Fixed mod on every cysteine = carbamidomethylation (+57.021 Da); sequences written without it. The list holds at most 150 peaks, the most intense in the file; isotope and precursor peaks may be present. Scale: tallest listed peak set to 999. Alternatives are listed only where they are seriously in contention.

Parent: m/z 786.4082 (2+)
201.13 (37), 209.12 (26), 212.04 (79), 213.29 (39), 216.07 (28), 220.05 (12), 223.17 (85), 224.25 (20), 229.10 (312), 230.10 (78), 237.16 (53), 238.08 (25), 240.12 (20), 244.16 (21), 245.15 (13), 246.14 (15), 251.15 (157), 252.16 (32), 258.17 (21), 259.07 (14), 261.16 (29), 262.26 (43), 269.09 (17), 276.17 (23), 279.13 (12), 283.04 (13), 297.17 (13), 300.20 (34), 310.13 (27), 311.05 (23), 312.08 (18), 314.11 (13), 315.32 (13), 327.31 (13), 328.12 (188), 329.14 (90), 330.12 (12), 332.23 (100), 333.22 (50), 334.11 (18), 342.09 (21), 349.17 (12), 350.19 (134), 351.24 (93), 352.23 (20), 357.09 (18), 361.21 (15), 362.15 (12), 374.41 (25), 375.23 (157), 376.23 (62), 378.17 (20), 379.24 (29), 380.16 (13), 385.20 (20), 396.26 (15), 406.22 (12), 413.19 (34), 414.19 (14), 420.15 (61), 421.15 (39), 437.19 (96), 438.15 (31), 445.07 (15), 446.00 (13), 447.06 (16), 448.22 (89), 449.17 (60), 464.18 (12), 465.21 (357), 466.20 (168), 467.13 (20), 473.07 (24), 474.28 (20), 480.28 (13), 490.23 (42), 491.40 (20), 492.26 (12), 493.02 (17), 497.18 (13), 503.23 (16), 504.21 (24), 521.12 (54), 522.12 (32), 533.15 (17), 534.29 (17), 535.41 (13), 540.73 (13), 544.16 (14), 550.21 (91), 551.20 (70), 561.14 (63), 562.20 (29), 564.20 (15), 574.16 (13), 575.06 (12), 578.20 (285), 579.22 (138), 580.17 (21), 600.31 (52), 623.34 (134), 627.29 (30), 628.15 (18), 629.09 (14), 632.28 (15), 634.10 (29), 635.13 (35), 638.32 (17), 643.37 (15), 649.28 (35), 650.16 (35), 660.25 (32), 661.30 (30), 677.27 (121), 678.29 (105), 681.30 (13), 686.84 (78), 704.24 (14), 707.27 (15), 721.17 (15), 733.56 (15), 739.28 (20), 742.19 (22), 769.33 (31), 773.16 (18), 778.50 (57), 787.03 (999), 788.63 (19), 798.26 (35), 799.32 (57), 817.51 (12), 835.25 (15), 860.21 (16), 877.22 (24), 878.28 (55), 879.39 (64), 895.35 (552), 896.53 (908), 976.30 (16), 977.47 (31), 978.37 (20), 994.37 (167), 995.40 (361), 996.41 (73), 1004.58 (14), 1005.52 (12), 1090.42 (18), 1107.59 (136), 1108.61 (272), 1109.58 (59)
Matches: {"NNVHLVPGNHDISR": "very strong"}
Molecular formula: C66H106N24O21
Calculated mass: 1570.7964 Da
Mass error: +3.4 ppm
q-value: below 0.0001
From protein: Uncharacterized metallophosphoesterase-like protein YydB (yydB, Q45600)
Organism: Bacillus subtilis
Stretches of unproven order: G8-N9, S13-R14
Labelled peaks: 201.13 a2, 212.04 b2-NH3, 229.10 b2, 244.16 y2-H2O, 262.26 y2, 300.20 a3, 310.13 b3-H2O, 328.12 b3, 375.23 y3, 437.19 a4, 448.22 b4-NH3 or y8^2, 465.21 b4, 490.23 y4, 550.21 a5, 578.20 b5, 579.22 b5 M+1, 627.29 y5, 649.28 a6, 660.25 b6-NH3, 677.27 b6, 798.26 y7, 895.35 y8, 977.47 y9-NH3, 978.37 y9-NH3 M+1, 994.37 y9, 1107.59 y10

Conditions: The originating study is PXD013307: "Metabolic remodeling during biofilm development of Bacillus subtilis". The origin of the sample is Bacillus subtilis subsp. subtilis NCIB 3610 = ATCC 6051 = DSM 10. The sample: strain: NCIB 3610; material: pellicle biofilm cells; time: 28 h. Digestion enzyme: trypsin. Fragmentation technique: HCD. The fragment scans are low resolution (about ±0.5 m/z).